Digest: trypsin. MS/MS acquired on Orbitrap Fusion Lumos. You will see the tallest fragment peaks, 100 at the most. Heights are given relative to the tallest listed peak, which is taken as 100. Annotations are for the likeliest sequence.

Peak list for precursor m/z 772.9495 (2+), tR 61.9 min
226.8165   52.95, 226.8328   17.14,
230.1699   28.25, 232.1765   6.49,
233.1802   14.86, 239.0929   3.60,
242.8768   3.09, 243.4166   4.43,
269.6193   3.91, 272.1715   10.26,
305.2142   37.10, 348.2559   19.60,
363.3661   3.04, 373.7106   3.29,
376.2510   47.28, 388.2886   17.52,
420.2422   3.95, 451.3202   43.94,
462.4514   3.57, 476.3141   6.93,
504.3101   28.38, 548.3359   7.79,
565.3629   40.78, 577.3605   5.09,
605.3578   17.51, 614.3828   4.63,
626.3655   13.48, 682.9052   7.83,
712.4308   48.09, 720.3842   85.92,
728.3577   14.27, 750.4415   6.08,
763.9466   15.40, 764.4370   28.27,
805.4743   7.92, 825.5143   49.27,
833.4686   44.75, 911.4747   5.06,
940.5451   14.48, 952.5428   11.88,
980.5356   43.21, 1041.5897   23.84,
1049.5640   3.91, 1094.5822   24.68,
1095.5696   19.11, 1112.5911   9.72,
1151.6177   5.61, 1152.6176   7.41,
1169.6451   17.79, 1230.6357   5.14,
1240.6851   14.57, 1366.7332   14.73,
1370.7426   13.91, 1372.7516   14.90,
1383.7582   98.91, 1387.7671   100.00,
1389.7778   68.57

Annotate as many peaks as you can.
y1 +K(tmtpro) (451.3202), y2 +N (565.3629), y3 +F (712.4308), y4 +L (825.5143), y5 +D (940.5451), y6 +T (1041.5897), y7 +Q (1169.6451), b1 +(tmtpro)-A (376.2510), b2 +Q (504.3101), b3 +T (605.3578), b4 +D (720.3842), b5 +L (833.4686), b6 +F (980.5356), b7 +N (1094.5822), y2-NH3 (548.3359), y7-NH3 (1152.6176), a1 (348.2559), a2 (476.3141), a3 (577.3605), a5 (805.4743), a6 (952.5428), p-H2O^2 (763.9466), p-NH3^2 (764.4370), intact tag (305.2142)

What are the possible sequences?
* (tmtpro)-AQTDLFNK(tmtpro) - 99%